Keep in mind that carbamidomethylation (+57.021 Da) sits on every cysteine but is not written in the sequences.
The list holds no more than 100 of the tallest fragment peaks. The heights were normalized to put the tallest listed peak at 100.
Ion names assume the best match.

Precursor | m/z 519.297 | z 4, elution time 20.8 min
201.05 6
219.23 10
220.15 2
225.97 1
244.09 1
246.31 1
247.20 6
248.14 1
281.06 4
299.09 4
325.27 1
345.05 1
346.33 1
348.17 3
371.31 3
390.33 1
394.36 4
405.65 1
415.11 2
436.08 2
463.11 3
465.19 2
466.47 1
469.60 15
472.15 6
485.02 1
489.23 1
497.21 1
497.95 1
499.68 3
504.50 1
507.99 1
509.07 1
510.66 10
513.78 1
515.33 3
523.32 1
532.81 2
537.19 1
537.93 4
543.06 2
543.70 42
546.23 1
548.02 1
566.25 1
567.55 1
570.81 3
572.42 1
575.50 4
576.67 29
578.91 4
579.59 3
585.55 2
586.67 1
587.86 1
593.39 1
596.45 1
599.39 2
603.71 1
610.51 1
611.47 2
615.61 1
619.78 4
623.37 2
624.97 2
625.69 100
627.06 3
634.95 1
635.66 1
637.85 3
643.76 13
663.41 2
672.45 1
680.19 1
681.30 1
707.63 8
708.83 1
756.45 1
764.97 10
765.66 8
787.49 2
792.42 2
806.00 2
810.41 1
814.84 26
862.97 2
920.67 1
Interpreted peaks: 371.31 (y6++); 578.91 (y10++); 643.76 (y11++); 707.63 (y12++); 576.67 (y15+++); 625.69 (y16+++); 201.05 (b2); 348.17 (b3); 543.70 (y9++ or y14+++); 814.84 (y14++ or b15-H2O++)
Candidates:
#1 SIFVVDKEASKEIVTRPR (confidence 99%)
Formula: C92H156N26O28 | Theoretical neutral mass: 2073.1582 Da | Protein match: Pyruvate carboxylase 1 (pyc-1, O17732) | Protein's organism: Caenorhabditis elegans | Stretches of unproven order: S1-I2, V4-D6, A9-E12, I13-R18

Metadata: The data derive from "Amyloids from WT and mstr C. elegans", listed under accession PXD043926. The sample was sourced from Caenorhabditis elegans. The sample: strain: N2; genotype: wild type; material: whole worms; time: young adult; extract: amyloid enrichment (water-recovered, NaCl-precipitated insoluble fraction). Protease for the digest: trypsin. Precursors were fragmented using HCD; instrument: Orbitrap Fusion Lumos. Fragments were measured at unit resolution, so match them within 0.5 m/z.